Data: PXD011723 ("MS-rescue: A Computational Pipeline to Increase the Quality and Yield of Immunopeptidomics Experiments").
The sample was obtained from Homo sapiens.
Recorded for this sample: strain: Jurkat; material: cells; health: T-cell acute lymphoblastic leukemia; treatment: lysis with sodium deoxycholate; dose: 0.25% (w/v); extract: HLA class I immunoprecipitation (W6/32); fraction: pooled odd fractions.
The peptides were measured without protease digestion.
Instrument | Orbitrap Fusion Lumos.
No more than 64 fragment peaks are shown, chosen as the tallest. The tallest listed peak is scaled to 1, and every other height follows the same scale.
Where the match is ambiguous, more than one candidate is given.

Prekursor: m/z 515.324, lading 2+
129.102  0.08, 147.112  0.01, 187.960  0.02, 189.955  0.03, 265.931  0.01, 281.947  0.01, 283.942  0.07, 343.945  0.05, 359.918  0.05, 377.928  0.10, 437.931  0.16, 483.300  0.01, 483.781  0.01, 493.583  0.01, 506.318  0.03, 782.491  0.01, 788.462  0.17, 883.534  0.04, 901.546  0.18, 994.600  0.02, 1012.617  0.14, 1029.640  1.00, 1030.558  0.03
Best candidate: KLSTRPVTK (almost certain, 99%)
Formula: C45H84N14O13
Explained intensity: 68%
Backbone bonds with an ion: 4 of 8
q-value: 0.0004
Species: Homo sapiens
Fragment annotation: y1-H2O (129.102), y1 (147.112), p-H2O^2 (506.318), b7 (782.491), y7 (788.462), b8 (883.534), y8 (901.546), p (1029.640)